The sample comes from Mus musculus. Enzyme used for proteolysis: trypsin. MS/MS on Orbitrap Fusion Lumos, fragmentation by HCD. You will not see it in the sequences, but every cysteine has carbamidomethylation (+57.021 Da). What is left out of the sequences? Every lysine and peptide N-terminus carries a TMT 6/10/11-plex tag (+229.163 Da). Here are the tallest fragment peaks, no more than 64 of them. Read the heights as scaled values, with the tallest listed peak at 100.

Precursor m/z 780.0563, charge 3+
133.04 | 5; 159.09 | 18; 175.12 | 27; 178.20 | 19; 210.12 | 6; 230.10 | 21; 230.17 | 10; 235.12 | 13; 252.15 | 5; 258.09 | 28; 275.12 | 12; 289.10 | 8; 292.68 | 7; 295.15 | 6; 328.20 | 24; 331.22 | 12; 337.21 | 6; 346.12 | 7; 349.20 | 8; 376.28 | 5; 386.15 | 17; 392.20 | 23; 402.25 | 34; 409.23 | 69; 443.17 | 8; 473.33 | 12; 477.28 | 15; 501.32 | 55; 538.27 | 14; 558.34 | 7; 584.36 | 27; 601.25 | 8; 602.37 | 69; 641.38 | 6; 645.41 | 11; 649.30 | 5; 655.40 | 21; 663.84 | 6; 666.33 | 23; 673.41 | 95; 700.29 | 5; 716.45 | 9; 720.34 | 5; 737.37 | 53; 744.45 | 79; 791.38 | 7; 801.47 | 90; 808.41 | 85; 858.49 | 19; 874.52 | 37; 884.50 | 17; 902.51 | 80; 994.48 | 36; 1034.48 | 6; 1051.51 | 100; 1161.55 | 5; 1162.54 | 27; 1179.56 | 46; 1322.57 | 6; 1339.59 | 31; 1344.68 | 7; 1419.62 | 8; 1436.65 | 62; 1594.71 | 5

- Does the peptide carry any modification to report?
  No modifications to list.

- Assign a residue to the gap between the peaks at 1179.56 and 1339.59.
  Observed 160.03, residue mass 160.03, matched to cysteine (C) with carbamidomethylation.

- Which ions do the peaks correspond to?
  1051.51 -> y(9), 673.41 -> b(5), 801.47 -> b(7), 808.41 -> y(7), 902.51 -> b(8), 744.45 -> b(6), 409.23 -> y(3), 602.37 -> b(4), 1436.65 -> y(12), 501.32 -> b(3), 737.37 -> y(6), 1179.56 -> y(10), 874.52 -> a(8), 994.48 -> y(8), 402.25 -> b(2), 1339.59 -> y(11), 258.09 -> internal PC, 1162.54 -> y(10)-NH3, 175.12 -> y(1), 584.36 -> b(4)-H2O, 392.20 -> y(3)-NH3, 666.33 -> y(5), 230.10 -> internal PC-CO, 655.40 -> b(5)-H2O, 159.09 -> imm. W, 386.15 -> internal PCQ, 884.50 -> b(8)-H2O, 538.27 -> y(4), 235.12 -> internal PH, 473.33 -> a(3), 331.22 -> b(1), 645.41 -> a(5), 230.17 -> cleaved tag, 716.45 -> a(6), 289.10 -> internal CQ, 443.17 -> internal PCQG, 1419.62 -> y(12)-NH3, 346.12 -> internal CQG, 791.38 -> y(7)-NH3, 1344.68 -> b(12), 295.15 -> y(2)-NH3, 1322.57 -> y(11)-NH3, 1034.48 -> y(9)-NH3, 720.34 -> y(6)-NH3, 1161.55 -> y(10)-H2O, 700.29 -> internal PCQGWA, 649.30 -> y(5)-NH3, 133.04 -> imm. C(cam), 1594.71 -> y(14)

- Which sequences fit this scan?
  TAVTAAGTPCQGWAAQEPHR (99%)